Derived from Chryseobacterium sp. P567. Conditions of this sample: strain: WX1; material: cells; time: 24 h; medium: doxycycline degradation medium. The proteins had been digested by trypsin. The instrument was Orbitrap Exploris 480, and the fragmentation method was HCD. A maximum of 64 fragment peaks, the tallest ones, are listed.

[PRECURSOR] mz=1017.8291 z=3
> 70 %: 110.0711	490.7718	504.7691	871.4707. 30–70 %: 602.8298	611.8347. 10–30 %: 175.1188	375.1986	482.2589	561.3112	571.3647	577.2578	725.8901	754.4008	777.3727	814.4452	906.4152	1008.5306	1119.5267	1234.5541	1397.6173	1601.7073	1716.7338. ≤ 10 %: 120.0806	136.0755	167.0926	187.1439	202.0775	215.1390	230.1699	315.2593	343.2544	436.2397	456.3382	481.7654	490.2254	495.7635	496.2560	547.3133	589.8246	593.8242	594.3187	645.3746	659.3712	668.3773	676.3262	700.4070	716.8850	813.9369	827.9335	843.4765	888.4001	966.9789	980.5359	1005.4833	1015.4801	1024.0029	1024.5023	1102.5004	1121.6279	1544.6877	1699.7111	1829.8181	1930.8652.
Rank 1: (tmt)-LIDENGHITIDGFYDNVETVSDAER
Confidence in the match: 99%
Elemental formula: C129[13C]4H204N33[15N]O48
Theoretical neutral mass: 3050.4672 Da
Mass error: -0.6 ppm
Explained intensity: 83%
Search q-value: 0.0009
Protein: Dipeptidase (EU348_02590, A0A411DI90)
Location: 240-264
Stretches of unproven order: A23-E24
Fragment annotation:
175.1188	y(1)
375.1986	y(3)
490.2254	y(4)
577.2578	y(5)
676.3262	y(6)
777.3727	y(7)
906.4152	y(8)
1005.4833	y(9)
1119.5267	y(10)
1234.5541	y(11)
1397.6173	y(12)
1544.6877	y(13)
1601.7073	y(14)
1716.7338	y(15)
1829.8181	y(16)
1930.8652	y(17)
343.2544	b(1)
456.3382	b(2)
571.3647	b(3)
700.4070	b(4)
814.4452	b(5)
871.4707	b(6)
1008.5306	b(7)
504.7691	b(7)^2
561.3112	b(8)^2
611.8347	b(9)^2
668.3773	b(10)^2
725.8901	b(11)^2
754.4008	b(12)^2
827.9335	b(13)^2
966.9789	b(15)^2
1024.0029	b(16)^2
888.4001	y(8)-H2O
1102.5004	y(10)-NH3
1699.7111	y(15)-NH3
495.7635	b(7)-H2O^2
496.2560	b(7)-NH3^2
602.8298	b(9)-H2O^2
659.3712	b(10)-H2O^2
716.8850	b(11)-H2O^2
1015.4801	b(16)-NH3^2
315.2593	a(1)
843.4765	a(6)
980.5359	a(7)
187.1439	IT-CO internal
215.1390	IT internal
110.0711	imm. H
120.0806	imm. F
136.0755	imm. Y
230.1699	intact tag
1024.5023	b(16)^2 M+1